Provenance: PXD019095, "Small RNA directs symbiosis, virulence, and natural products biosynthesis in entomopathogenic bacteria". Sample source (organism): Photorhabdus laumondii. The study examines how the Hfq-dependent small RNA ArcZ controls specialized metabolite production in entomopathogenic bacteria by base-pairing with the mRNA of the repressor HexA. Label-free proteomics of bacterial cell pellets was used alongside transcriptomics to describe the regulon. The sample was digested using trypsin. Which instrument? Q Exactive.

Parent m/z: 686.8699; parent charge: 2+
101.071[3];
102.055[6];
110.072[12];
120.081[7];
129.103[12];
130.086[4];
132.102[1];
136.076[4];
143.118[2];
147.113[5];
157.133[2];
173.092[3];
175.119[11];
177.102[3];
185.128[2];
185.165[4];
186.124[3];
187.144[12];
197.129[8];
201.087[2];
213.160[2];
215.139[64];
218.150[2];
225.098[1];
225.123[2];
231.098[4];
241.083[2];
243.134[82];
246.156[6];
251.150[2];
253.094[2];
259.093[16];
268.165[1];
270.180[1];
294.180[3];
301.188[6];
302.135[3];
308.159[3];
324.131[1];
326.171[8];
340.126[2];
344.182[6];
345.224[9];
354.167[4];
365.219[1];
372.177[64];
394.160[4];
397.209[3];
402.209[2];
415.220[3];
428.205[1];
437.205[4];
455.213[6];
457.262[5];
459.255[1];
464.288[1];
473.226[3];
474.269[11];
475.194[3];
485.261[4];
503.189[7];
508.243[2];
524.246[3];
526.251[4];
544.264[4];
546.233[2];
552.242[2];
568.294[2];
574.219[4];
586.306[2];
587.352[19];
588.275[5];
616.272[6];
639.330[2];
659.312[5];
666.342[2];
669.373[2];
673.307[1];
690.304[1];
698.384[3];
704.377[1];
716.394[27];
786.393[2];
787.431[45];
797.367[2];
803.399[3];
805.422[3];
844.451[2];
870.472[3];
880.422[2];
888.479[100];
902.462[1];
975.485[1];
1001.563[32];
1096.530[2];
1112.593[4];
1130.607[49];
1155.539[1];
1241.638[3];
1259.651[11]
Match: IEEITAEIEVAR, 0.99
Elemental formula: C59H101N15O22 | Monoisotopic mass: 1371.7246 Da | Precursor mass error: +0.5 ppm | Share of listed intensity explained: 74% | Bond coverage: 11 of 11 | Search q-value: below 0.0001 | Protein: Polyribonucleotide nucleotidyltransferase (pnp, Q7MYZ0) | Location: 612-623 | Species: Photorhabdus laumondii
Ions assigned:
* 888.48 = y8+
* 243.13 = b2+
* 215.14 = a2+
* 372.18 = b3+
* 1130.61 = y10+
* 787.43 = y7+
* 1001.56 = y9+
* 716.39 = y6+
* 587.35 = y5+
* 259.09 = internal EE
* 175.12 = y1+
* 474.27 = y4+
* 1259.65 = y11+
* 345.22 = y3+
* 102.06 = imm(E)
* 344.18 = a3+
* 246.16 = y2+
* 457.26 = a4+
* 485.26 = b4+
* 1112.59 = y10-H2O+
* 231.10 = internal EE-CO
* 354.17 = b3-H2O+
* 473.23 = internal EEIT
* 302.14 = internal TAE
* 173.09 = internal TA
* 1241.64 = y11-H2O+
* 415.22 = internal EITA
* 870.47 = y8-H2O+
* 698.38 = y6-H2O+
* 225.12 = b2-H2O+
* 241.08 = internal EE-H2O
* 201.09 = internal AE
* 639.33 = b6-H2O+
* 786.39 = b7+
* 586.31 = b5+
* 568.29 = b5-H2O+